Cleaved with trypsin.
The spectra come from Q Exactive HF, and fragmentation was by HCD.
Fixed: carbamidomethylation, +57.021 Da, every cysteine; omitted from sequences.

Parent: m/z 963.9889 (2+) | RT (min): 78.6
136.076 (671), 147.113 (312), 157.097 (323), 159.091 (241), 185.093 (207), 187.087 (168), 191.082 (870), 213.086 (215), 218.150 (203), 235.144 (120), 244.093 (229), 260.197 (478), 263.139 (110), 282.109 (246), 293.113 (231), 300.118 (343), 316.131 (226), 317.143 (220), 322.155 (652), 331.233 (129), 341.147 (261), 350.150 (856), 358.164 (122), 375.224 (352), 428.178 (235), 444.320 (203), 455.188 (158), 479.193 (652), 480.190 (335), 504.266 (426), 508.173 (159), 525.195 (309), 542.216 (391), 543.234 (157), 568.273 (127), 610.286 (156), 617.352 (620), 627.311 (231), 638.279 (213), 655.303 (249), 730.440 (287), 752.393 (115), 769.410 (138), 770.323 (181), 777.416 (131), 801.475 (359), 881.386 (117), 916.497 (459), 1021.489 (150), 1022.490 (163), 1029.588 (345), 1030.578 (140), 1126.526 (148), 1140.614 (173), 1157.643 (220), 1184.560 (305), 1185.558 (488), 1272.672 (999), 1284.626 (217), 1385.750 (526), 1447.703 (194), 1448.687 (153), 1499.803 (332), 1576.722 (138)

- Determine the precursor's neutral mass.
  M = (m/z − 1.00728) × 2 = 1925.963 Da.

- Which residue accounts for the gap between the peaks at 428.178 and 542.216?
  For a gap of 114.038, the match is asparagine (N), with residue mass 114.043.

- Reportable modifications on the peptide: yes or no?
  The answer is no.

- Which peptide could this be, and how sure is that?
  SPDQNIDQLDALLEDLK
Confidence in the match: firm, 99%

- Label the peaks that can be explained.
  1272.672: y11
617.352: y5
1385.750: y12
260.197: y2
916.497: y8
504.266: y4
542.216: b5
801.475: y7
375.224: y3
1029.588: y9
300.118: b3
1499.803: y13
157.097: a2
147.113: y1
525.195: b5-NH3
730.440: y6
341.147: int. PDQ
655.303: b6
282.109: b3-H2O
428.178: b4
627.311: a6
244.093: int. DQ
1157.643: y10
213.086: int. PD
638.279: b6-NH3
185.093: b2
770.323: b7
1140.614: y10-NH3
455.188: int. PDQN
568.273: int. PDQNI
358.164: int. LED
Another precursor seems to contribute: YWEYVYEDSMDLIAK/2 at m/z 962.93, with y2 218.150, y3 331.233, b2 350.150, y4 444.320, b3 479.193, y7 777.416, y9 1021.489